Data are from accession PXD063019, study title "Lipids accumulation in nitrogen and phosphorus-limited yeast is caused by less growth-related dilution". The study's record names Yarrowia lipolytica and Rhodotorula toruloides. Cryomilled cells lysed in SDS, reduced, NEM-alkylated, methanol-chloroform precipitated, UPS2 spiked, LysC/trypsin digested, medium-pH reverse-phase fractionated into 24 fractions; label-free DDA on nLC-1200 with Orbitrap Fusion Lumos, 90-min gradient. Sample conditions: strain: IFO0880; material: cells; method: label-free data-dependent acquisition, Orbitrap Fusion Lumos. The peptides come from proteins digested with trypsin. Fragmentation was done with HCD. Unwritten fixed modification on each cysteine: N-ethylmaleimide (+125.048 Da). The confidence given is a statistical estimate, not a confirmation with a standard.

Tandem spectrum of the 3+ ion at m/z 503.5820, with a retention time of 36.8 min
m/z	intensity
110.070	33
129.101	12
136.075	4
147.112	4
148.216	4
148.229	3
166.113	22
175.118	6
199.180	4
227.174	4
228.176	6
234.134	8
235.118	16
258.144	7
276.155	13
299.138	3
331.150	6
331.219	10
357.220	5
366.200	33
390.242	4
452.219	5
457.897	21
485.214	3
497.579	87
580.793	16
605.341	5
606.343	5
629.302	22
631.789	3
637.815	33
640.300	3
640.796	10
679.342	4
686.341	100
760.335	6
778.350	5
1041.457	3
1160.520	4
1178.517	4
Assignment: HPNSGGIDVWDRR, very high
Modified residues: none
Formula: C64H97N23O20
Calculated monoisotopic mass: 1507.7280 Da
Precursor mass error: -2.5 ppm
Bond coverage: 6 of 12
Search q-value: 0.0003
Measured neutral mass: 1507.724 Da
Order not fixed by the main ion series: S4-D8, V9-D11
Labelled peaks: 110.070: imm(H); 166.113: y2^2; 175.118: y1; 235.118: b2; 331.150: b3-H2O; 331.219: y2; 366.200: y5^2; 457.897: y12^3; 497.579: precursor-H2O^3; 580.793: y10^2; 629.302: y11-NH3^2; 637.815: y11^2; 686.341: y12^2; 760.335: b8-H2O; 778.350: b8; 1160.520: b11-H2O; 1178.517: b11